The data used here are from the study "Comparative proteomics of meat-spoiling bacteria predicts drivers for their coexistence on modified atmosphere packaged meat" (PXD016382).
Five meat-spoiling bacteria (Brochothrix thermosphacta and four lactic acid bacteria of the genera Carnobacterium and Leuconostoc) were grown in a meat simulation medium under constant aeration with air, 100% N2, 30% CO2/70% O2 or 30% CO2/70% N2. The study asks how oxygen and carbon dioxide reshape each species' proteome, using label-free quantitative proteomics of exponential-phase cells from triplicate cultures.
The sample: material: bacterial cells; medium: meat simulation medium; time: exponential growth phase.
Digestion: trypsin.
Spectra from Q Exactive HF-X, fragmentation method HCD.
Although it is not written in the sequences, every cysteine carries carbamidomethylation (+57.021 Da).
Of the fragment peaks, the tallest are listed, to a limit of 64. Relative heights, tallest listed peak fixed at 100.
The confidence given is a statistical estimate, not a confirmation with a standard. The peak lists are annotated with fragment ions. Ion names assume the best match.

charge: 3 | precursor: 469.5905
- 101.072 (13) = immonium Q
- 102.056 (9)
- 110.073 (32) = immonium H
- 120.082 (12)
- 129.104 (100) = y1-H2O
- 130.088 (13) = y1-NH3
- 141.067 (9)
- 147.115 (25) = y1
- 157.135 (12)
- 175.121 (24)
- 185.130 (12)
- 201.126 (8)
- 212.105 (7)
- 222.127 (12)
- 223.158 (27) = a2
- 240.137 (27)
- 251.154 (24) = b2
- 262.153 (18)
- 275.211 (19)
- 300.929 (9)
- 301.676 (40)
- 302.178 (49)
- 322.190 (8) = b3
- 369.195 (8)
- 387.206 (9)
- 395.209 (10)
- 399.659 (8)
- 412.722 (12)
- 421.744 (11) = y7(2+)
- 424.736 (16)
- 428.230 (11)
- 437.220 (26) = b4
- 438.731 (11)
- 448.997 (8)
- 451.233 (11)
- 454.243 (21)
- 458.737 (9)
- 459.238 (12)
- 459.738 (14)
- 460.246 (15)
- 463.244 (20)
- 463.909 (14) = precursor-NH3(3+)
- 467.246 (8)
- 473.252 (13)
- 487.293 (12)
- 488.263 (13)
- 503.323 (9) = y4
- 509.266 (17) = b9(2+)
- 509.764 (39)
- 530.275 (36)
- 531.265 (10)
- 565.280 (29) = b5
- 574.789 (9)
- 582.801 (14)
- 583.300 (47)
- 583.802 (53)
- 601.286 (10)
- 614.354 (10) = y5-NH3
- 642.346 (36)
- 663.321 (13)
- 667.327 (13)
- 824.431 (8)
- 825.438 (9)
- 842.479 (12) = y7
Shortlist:
  HIADQPNQIKDK (confidence 0.98)
Molecular formula: C60H99N19O20; Calculated mass: 1405.7314 Da; Mass error: +13.0 ppm; Intensity explained: 31%; Cleavages seen: 7 of 11; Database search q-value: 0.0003; Protein match: Ribonuclease HIII (rnhC, A0AAW9K1T3); Residues whose order the peaks leave open: H1-I2, P6-Q8, K10-D11